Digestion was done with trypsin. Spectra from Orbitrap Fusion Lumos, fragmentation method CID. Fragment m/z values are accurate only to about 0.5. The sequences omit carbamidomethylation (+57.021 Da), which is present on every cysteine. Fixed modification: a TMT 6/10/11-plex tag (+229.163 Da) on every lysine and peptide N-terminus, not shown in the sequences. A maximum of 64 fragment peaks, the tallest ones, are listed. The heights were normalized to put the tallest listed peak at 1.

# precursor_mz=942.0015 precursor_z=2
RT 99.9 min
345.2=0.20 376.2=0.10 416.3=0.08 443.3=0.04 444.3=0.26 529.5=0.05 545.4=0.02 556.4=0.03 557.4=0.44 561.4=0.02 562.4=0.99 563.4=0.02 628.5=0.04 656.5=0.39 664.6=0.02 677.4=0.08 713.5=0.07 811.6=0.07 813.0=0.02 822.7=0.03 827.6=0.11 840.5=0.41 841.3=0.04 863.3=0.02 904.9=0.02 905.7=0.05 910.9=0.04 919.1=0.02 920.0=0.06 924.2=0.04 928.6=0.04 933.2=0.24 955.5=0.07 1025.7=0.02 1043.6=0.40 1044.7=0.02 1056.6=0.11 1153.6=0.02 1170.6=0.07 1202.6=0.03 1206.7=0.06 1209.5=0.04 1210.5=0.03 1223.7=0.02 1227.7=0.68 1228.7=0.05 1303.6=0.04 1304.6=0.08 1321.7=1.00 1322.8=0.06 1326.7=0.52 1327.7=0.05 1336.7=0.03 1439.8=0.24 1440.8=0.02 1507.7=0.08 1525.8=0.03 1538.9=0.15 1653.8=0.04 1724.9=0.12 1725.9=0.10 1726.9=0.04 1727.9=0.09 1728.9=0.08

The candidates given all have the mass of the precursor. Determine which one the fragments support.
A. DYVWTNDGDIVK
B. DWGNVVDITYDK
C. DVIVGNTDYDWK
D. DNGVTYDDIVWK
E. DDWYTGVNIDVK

C, i.e. DVIVGNTDYDWK. Number of matched b and y ions: 5 for A, 4 for B, 22 for C, 6 for D and 5 for E.

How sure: 0.99
Ion assignments: {"b1": 345.2, "y1": 376.2, "a2": 416.3, "b2": 444.3, "a3": 529.5, "y2-NH3": 545.4, "b3": 557.4, "y2": 562.4, "y2 M+1": 563.4, "a4": 628.5, "b4": 656.5, "y3": 677.4, "b5": 713.5, "b6": 827.6, "y4": 840.5, "b7": 928.6, "precursor-H2O++": 933.2, "y5": 955.5, "b8-H2O": 1025.7, "b8": 1043.6, "b8 M+1": 1044.7, "y6": 1056.6, "y7-NH3": 1153.6, "y7": 1170.6, "b9": 1206.7, "y8-H2O": 1209.5, "y8": 1227.7, "y8 M+1": 1228.7, "b10-H2O": 1303.6, "b10-NH3": 1304.6, "b10": 1321.7, "b10 M+1": 1322.8, "y9": 1326.7, "y9 M+1": 1327.7, "y10": 1439.8, "y10 M+1": 1440.8, "b11": 1507.7, "y11": 1538.9}